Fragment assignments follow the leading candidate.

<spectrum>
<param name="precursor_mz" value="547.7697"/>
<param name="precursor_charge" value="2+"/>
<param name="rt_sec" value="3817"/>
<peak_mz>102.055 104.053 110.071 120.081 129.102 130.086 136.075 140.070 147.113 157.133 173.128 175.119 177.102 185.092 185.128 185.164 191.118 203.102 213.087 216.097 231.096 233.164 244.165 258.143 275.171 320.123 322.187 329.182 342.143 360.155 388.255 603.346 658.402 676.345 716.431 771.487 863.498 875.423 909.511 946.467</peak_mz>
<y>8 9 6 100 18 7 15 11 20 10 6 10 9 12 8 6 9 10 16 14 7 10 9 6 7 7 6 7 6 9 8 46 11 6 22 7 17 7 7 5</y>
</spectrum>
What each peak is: 175.119 -> y(1), 676.345 -> y(6), 320.123 -> b(3), 177.102 -> a(2), 104.053 -> immonium M, 120.081 -> immonium F
Leading candidate: GFDVLM(+15.99)GPSR (90%)
PTMs: oxidation on M6 | Molecular formula: C47H75N13O15S | Precursor error: +2.0 ppm | Explained intensity: 27% | Cleavages seen: 3 of 9 | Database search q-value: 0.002 | Precursor neutral mass: 1093.525 Da | Order taken from the database: G1-D3, L5-S9
Likely interfering peptide: ETFLSQLQK (2+, m/z 547.30): 147.113 -> y(1), 231.096 -> b(2), 275.171 -> y(2), 388.255 -> y(3), 603.346 -> y(5), 716.431 -> y(6), 863.498 -> y(7)

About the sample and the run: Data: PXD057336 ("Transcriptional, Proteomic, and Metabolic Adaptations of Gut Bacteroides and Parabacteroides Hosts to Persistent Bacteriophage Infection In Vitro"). Digest: trypsin. Note that the data were acquired on Orbitrap Exploris 480 with HCD fragmentation.